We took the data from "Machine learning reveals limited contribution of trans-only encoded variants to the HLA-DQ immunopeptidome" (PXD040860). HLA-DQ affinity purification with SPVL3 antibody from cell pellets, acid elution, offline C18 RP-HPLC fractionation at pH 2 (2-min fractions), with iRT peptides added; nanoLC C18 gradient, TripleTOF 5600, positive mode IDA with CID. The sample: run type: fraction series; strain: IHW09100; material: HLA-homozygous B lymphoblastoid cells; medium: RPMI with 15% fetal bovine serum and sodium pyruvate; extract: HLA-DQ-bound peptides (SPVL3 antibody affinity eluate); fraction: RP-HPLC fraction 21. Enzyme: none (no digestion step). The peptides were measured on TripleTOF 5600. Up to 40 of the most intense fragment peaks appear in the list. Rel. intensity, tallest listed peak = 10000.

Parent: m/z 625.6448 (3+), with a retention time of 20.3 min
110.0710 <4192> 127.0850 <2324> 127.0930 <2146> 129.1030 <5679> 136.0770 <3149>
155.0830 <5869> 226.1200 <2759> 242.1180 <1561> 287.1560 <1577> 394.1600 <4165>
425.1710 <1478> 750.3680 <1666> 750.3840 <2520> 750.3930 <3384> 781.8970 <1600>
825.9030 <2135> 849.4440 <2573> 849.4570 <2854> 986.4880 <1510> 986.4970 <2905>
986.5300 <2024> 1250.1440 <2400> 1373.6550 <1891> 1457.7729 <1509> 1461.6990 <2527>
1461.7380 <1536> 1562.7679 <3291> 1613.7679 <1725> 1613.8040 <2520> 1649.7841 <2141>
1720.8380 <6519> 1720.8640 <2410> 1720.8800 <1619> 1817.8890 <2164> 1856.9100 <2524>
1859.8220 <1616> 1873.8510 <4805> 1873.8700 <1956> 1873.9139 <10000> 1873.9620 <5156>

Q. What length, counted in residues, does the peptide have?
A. Residues: 17.

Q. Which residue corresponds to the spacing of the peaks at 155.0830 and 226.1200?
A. The step is 71.0370; alanine (A) has residue mass 71.0371 and matches it.

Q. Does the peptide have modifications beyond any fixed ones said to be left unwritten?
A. No, none to report.

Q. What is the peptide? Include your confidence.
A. GPASTAFQEHVSRIPDY
How sure: 99%

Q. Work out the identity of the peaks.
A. 110.07 = imm H, 127.09 = a_2, 136.08 = imm Y, 155.08 = b_2, 226.12 = b_3, 394.16 = y_3, 750.38 = y_6, 781.90 = y_13++, 849.44 = y_7, 986.50 = y_8, 1373.66 = y_11-NH3, 1461.70 = y_12, 1562.77 = y_13, 1649.78 = y_14, 1720.84 = y_15, 1817.89 = y_16

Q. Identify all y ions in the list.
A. y3, y6, y7, y8, y12, y13, y14, y15 and y16.